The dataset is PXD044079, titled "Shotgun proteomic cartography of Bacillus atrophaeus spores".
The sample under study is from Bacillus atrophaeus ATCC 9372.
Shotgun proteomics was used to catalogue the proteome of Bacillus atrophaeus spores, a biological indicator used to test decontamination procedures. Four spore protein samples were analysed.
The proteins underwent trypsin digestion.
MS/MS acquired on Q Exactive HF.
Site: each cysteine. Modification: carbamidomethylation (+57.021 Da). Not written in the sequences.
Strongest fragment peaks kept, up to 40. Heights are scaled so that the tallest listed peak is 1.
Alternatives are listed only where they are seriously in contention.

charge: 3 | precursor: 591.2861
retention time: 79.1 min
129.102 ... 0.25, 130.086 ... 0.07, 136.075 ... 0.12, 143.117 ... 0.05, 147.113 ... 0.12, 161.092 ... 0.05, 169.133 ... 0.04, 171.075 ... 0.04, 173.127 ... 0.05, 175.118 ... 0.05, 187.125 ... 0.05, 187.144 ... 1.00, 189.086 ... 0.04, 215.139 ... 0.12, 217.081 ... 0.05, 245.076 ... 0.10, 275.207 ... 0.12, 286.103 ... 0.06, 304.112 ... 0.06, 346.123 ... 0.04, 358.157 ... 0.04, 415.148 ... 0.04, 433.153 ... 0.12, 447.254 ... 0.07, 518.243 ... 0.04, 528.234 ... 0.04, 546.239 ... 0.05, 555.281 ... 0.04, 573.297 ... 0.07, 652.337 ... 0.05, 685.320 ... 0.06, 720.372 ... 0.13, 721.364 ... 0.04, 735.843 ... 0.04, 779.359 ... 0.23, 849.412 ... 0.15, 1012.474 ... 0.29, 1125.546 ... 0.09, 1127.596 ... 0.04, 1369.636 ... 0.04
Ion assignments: 147.113 -> y1; 275.207 -> y2; 447.254 -> y4; 720.372 -> y6; 849.412 -> y7; 1012.474 -> y8; 1125.546 -> y9; 1369.636 -> y11; 685.320 -> y11^2; 735.843 -> y12^2; 779.359 -> y13^2; 215.139 -> b2; 518.243 -> b5; 129.102 -> y1-18; 130.086 -> y1-17; 187.144 -> a2; 161.092 -> internal ST-28; 171.075 -> internal ST-18; 189.086 -> internal ST; 217.081 -> internal TD; 245.076 -> internal DE; 286.103 -> internal STD-18; 304.112 -> internal STD; 346.123 -> internal TDE; 358.157 -> internal DEL; 433.153 -> internal STDE; 136.075 -> imm. Y
Candidate: TISTDELYECLGDKK
Confidence in the match: 0.99
Alternatives: none found
Modifications: only the fixed ones; Formula: C75H122N18O29S; Mass error: +1.1 ppm; Share of listed intensity explained: 85%; Cleavages seen: 11 of 14; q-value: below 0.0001; Source protein: Integrase phage SPbeta (BATR1942_07680, A0ABN3Z8P0); Protein positions: 92-106; Observed mass: 1770.836 Da; Residues whose order the peaks leave open: T1-I2, C10-L11, G12-D13